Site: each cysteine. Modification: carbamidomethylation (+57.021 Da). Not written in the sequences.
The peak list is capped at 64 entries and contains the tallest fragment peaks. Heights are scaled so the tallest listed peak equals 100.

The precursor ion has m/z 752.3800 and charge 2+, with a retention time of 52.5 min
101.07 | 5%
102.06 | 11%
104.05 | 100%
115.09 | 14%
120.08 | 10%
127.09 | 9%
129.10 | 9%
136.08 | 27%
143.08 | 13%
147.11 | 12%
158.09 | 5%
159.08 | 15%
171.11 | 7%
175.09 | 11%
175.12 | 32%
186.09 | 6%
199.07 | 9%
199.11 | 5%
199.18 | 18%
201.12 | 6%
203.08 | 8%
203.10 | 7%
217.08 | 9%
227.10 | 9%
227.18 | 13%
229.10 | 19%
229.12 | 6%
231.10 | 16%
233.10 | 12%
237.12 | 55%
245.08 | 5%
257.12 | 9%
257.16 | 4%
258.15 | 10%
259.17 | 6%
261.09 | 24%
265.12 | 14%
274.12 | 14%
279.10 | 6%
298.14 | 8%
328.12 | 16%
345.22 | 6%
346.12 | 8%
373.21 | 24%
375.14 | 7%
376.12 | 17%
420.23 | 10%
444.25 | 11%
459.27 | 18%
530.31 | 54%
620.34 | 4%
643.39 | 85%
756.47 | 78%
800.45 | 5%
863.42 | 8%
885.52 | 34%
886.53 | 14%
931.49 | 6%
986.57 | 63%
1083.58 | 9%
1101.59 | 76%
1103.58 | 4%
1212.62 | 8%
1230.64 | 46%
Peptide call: AAMEDTEIIANAVR
Confidence: 0.99
PTMs: none | Formula: C62H106N18O23S | Theoretical neutral mass: 1502.7399 Da | Mass error: +3.7 ppm | Backbone bonds with an ion: 11 of 13 | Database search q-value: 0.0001 | From protein: Cell division protein FtsZ (ftsZ, A0AA87NPE4) | Precursor neutral mass: 1502.745 Da
Interpreted peaks:
102.06,immonium E
104.05,immonium M
115.09,a2
143.08,b2
158.09,y1-NH3
171.11,int AV
175.09,int AM-CO
175.12,y1
186.09,int AN
199.07,int DT-H2O
199.18,int II-CO
203.08,int AM
203.10,int TE-CO
217.08,int DT
227.18,int II
231.10,int TE
233.10,int ME-CO
245.08,int ED
257.12,int ANA
257.16,y2-NH3
261.09,int ME
274.12,b3
328.12,int EDT-H2O
345.22,y3
346.12,int EDT
376.12,int MED
459.27,y4
530.31,y5
643.39,y6
756.47,y7
885.52,y8
986.57,y9
1083.58,y10-H2O
1101.59,y10
1212.62,y11-H2O
1230.64,y11

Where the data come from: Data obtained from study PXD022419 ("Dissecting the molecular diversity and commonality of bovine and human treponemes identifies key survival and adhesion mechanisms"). Recorded for this sample: organism: Treponema sp. T19; material: cell pellet. Proteolysis: trypsin. The spectra were recorded on Q Exactive.